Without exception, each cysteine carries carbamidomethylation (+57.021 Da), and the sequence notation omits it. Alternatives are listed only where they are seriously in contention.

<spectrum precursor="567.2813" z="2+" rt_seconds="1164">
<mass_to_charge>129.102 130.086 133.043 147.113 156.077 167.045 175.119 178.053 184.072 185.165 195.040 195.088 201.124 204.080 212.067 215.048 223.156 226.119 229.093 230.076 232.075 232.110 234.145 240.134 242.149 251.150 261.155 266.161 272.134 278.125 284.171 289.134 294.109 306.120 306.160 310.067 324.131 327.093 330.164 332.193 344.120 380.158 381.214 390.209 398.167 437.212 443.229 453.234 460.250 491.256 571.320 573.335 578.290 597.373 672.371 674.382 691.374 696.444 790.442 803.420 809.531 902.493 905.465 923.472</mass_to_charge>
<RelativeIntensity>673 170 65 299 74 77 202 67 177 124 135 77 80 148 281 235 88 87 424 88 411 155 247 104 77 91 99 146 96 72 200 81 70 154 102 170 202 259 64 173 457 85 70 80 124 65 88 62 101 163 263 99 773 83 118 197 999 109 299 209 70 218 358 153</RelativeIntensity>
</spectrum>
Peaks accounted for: 175.119 y1; 390.209 y3; 491.256 y4; 578.290 y5; 691.374 y6; 790.442 y7; 905.465 y8; 453.234 y8++; 229.093 b2; 344.120 b3; 272.134 y2-NH3; 212.067 b2-NH3; 327.093 b3-NH3
Best hit: NNDVLSTTNR (confidence 99%)
PTMs: none; Chemical formula: C44H76N16O19; Calculated monoisotopic mass: 1132.5473 Da; Bond coverage: 7 of 9; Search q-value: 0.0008; Order not fixed by the main ion series: T8-N9

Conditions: Conditions of this sample: organism: Clostridium kluyveri-dominated enrichment culture; material: cell pellet; medium: mineral medium. Proteins were cut into peptides with trypsin. The instrument in this experiment was Q Exactive; ions were fragmented by HCD.